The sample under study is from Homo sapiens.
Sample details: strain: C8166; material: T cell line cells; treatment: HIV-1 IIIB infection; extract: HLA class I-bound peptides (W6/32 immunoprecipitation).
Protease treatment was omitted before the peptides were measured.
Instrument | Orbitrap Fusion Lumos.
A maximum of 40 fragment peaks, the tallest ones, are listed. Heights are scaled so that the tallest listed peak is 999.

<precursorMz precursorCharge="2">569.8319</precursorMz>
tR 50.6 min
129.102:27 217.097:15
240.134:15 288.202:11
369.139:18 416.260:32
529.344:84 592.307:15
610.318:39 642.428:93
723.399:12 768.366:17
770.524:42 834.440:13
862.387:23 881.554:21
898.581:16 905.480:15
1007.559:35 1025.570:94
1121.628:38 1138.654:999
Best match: (pyro)-QEQKLLQRL
Probability: 99%
Modified residues: cyclisation to pyroglutamate on the N-terminus | Calculated mass: 1137.6506 Da | Intensity explained: 85% | Backbone bonds with an ion: 7 of 8 | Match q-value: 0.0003
Labelled peaks: 288.20: y2; 416.26: y3; 529.34: y4; 642.43: y5; 770.52: y6; 898.58: y7; 369.14: b3; 610.32: b5; 723.40: b6; 1007.56: b8; 881.55: y7-NH3; 592.31: b5-H2O; 834.44: b7-NH3; 1138.65: precursor